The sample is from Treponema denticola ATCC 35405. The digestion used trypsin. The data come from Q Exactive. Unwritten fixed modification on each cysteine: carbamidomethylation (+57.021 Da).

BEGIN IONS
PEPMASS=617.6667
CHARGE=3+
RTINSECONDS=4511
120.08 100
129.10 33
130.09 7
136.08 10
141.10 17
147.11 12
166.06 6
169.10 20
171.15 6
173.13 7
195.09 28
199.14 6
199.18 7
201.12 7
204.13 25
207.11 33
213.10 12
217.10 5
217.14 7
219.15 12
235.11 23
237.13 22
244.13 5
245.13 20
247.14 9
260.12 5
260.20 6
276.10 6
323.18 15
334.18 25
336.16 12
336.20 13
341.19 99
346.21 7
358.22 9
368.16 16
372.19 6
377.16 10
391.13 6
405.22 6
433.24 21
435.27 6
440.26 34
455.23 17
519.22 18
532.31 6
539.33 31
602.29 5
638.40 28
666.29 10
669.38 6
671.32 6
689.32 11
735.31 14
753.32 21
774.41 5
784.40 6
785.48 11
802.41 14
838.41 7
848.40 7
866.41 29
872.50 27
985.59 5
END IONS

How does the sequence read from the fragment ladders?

In neutral form, the 3+ precursor at m/z 617.6667 has a mass of 1849.978 Da.

Here is the y series, read from the C-terminus and starting from water plus a proton (19.018):
y1 147.11: +128.09 = K
y2 204.13: +57.02 = G
y3 341.19: +137.06 = H
y4 440.26: +99.07 = V
y5 539.33: +99.07 = V
y6 638.40: +99.07 = V
y8 872.50: +234.10 = tentatively A + Y, or F + S, or H + P, order unknown
y9 985.59: +113.09 = L/I
Taking the last y ion from MH+ leaves 865.40 = a gap that this step does not resolve

b ions in order from the N-terminus, measured from a proton (1.007):
b2 244.13: +243.12 = tentatively D + K, or R + S, order unknown
b? 372.19: +128.06 = tentatively Q, or A + G, order unknown
b? 519.22: +147.03 = M(+15.99)
b? 666.29: +147.07 = F
b? 753.32: +87.03 = S
b? 866.41: +113.09 = L/I

These steps get as far as [243.12][128.06]M[Oxidation]FSLL[234.10]VVVHGK, leaving the gaps open. Read L as L or I.

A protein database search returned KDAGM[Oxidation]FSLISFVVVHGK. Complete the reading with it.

- KD: calculated 243.122, observed 243.12
- AG: calculated 128.059, observed 128.06
- SF: calculated 234.100, observed 234.10
The peptide's calculated mass is 1849.976 Da.

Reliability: near certain
Peak assignments:
- immonium F, 120.08
- y1-H2O, 129.10
- y1-NH3, 130.09
- y1, 147.11
- internal-VV-CO, 171.15
- internal-SL-CO, 173.13
- internal-HG, 195.09
- internal-VV, 199.14
- internal-SL, 201.12
- y2, 204.13
- internal-FS-CO, 207.11
- internal-FS-H2O, 217.10
- internal-FV-CO, 219.15
- internal-FS, 235.11
- internal-VH, 237.13
- b2, 244.13
- internal-FV, 247.14
- b5++, 260.12
- internal-AGM[Oxidation], 276.10
- y3-H2O, 323.18
- internal-SFV, 334.18
- internal-VVH, 336.20
- y3, 341.19
- internal-FVV, 346.21
- b7-H2O++, 368.16
- b4, 372.19
- b7++, 377.16
- internal-DAGM[Oxidation], 391.13
- internal-SFVV, 433.24
- internal-VVVH, 435.27
- y4, 440.26
- b5-CH4SO, 455.23
- b5, 519.22
- y5, 539.33
- b6-CH4SO, 602.29
- y6, 638.40
- b6, 666.29
- b7-CH4SO, 689.32
- b7-H2O, 735.31
- b7, 753.32
- b8-CH4SO, 802.41
- a8, 838.41
- b8-H2O, 848.40
- b8, 866.41
- y8, 872.50
- y9, 985.59